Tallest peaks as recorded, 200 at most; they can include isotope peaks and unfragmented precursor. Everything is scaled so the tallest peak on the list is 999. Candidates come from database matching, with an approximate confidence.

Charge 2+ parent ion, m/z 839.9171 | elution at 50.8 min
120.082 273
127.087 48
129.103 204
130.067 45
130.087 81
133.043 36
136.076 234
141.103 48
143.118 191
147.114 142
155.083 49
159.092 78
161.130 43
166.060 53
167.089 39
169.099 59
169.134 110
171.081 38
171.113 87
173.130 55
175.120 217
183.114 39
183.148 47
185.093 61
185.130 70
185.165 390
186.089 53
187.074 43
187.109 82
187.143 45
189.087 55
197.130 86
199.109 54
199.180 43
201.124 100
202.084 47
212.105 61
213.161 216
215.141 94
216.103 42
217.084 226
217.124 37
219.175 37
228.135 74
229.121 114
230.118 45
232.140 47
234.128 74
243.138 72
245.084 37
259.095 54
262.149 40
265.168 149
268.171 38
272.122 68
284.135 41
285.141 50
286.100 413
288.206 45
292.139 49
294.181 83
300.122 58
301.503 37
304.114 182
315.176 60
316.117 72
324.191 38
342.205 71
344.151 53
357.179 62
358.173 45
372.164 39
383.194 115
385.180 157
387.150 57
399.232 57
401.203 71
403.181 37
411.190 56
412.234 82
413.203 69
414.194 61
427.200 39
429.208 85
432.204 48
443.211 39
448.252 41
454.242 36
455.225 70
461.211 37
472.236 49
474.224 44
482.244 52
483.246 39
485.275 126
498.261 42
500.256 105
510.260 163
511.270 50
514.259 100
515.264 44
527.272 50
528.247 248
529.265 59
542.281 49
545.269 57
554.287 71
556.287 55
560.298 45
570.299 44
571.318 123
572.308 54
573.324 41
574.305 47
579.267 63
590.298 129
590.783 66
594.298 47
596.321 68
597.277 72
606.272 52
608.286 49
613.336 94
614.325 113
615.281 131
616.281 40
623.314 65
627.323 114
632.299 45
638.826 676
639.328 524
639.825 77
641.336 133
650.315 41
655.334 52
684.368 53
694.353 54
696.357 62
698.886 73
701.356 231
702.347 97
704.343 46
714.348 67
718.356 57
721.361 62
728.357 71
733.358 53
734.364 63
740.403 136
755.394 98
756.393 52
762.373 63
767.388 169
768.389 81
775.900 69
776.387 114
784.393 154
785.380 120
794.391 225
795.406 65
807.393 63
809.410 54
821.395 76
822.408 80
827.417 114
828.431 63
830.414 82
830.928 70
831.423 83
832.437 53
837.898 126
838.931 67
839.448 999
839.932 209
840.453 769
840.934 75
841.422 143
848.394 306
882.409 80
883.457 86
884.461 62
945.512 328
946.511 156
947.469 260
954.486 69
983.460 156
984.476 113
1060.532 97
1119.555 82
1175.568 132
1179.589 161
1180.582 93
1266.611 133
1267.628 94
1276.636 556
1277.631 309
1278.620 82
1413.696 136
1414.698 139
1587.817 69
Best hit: none found

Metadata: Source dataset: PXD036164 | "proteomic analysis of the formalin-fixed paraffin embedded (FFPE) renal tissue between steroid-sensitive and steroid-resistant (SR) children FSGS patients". Material from Homo sapiens was analysed. The sample: material: kidney biopsy, formalin-fixed paraffin-embedded; clinical group: focal segmental glomerulosclerosis (children). Proteins were digested with trypsin. The measurements used Q Exactive HF as the mass spectrometer and HCD for fragmentation.